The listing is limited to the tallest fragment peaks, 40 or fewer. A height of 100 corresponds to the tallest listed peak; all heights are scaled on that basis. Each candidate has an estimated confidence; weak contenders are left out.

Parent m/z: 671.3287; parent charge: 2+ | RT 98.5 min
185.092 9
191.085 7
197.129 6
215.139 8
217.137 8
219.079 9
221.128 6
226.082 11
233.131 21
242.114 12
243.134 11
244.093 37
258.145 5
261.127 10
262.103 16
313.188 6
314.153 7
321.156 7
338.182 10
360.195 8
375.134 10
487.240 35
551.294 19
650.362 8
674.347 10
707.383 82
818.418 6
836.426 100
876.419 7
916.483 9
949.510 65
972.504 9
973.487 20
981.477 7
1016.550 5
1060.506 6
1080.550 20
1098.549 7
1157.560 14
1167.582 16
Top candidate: SSSMLEGVNVYR, probability 0.99
Formula: C56H92N16O20S
Monoisotopic mass: 1340.6395 Da
Mass error: +2.5 ppm
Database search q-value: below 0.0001
Species: Chlorobaculum tepidum
Neutral mass: 1340.643 Da
Order not shown by the fragments: N9-V10, Y11-R12
Ion assignments: 191.085 is SM-28 internal | 215.139 is LE-28 internal | 219.079 is SM internal | 243.134 is LE internal | 244.093 is b3-18 | 262.103 is b3 | 313.188 is VNV internal | 321.156 is y2-17 | 338.182 is y2 | 375.134 is b4-18 | 551.294 is y4 | 650.362 is y5 | 707.383 is y6 | 818.418 is y7-18 | 836.426 is y7 | 949.510 is y8 | 1080.550 is y9 | 1167.582 is y10

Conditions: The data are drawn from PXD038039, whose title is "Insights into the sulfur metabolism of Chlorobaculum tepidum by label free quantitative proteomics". The biological material was derived from Chlorobaculum tepidum TLS. Protease for the digest: trypsin. Method used for fragmentation: HCD.